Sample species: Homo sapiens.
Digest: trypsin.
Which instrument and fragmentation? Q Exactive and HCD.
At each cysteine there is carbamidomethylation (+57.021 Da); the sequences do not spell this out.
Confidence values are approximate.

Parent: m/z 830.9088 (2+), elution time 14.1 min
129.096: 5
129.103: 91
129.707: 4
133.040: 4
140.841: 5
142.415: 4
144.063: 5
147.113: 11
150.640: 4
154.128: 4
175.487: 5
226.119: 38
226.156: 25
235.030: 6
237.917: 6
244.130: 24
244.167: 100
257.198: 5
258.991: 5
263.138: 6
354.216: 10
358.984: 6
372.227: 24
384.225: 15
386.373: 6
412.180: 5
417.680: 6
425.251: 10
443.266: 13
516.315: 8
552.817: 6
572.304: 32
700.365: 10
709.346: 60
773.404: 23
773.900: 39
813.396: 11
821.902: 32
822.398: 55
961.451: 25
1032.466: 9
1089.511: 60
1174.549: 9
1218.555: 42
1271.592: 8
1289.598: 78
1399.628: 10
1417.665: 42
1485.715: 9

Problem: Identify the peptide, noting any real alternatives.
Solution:
#1 DKKAEGAATEEEGTPK (0.99)

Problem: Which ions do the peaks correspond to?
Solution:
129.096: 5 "?"
129.103: 91 "y1-18"
129.707: 4 "?"
133.040: 4 "?"
140.841: 5 "?"
142.415: 4 "?"
144.063: 5 "?"
147.113: 11 "y1"
150.640: 4 "?"
154.128: 4 "?"
175.487: 5 "?"
226.119: 38 "b2-18"
226.156: 25 "y2-18"
235.030: 6 "?"
237.917: 6 "?"
244.130: 24 "b2"
244.167: 100 "y2"
257.198: 5 "int KK"
258.991: 5 "?"
263.138: 6 "?"
354.216: 10 "b3-18"
358.984: 6 "?"
372.227: 24 "b3"
384.225: 15 "y4-18"
386.373: 6 "?"
412.180: 5 "?"
417.680: 6 "?"
425.251: 10 "b4-18"
443.266: 13 "b4"
516.315: 8 "?"
552.817: 6 "?"
572.304: 32 "b5"
700.365: 10 "b7"
709.346: 60 "y14^2"
773.404: 23 "y15^2"
773.900: 39 "y15^2 13C"
813.396: 11 "?"
821.902: 32 "p-18^2"
822.398: 55 "p-17^2"
961.451: 25 "y9"
1032.466: 9 "?"
1089.511: 60 "y11"
1174.549: 9 "?"
1218.555: 42 "y12"
1271.592: 8 "y13-18"
1289.598: 78 "y13"
1399.628: 10 "b14-18"
1417.665: 42 "b14"
1485.715: 9 "?"